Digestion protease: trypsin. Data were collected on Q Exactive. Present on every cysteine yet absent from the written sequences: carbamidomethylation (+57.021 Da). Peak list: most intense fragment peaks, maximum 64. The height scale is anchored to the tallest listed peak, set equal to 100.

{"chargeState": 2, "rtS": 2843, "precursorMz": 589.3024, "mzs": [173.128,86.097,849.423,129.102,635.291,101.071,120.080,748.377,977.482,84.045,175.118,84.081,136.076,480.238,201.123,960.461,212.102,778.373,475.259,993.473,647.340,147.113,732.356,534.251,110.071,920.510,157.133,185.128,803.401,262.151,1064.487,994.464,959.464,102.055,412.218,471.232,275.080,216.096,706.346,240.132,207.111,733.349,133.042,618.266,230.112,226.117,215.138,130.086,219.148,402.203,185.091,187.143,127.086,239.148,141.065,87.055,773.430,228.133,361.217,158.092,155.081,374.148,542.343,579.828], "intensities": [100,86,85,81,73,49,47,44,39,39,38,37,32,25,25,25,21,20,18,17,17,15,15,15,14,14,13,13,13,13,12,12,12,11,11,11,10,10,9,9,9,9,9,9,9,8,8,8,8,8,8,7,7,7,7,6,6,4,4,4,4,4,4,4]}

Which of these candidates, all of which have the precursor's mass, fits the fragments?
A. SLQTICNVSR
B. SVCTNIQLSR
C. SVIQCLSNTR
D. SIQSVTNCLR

Chosen: A (SLQTICNVSR). Matched b and y ions per candidate: 9 for A, 2 for B, 1 for C and 4 for D.

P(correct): 99%
Annotated peaks:
- a2, 173.128
- imm(L/I), 86.097
- y7, 849.423
- y5, 635.291
- imm(Q), 101.071
- y6, 748.377
- y8, 977.482
- imm(Q-NH3), 84.045
- y1, 175.118
- y8-H2O++, 480.238
- b2, 201.123
- y8-NH3, 960.461
- int QT-H2O, 212.102
- y4, 475.259
- y2, 262.151
- y8-H2O, 959.464
- b4-H2O, 412.218
- int CN, 275.080
- imm(C(cam)), 133.042
- y5-NH3, 618.266
- int QT, 230.112
- int TI, 215.138
- int TI-CO, 187.143
- imm(N), 87.055
- y3, 361.217
- y1-NH3, 158.092
- int CNV, 374.148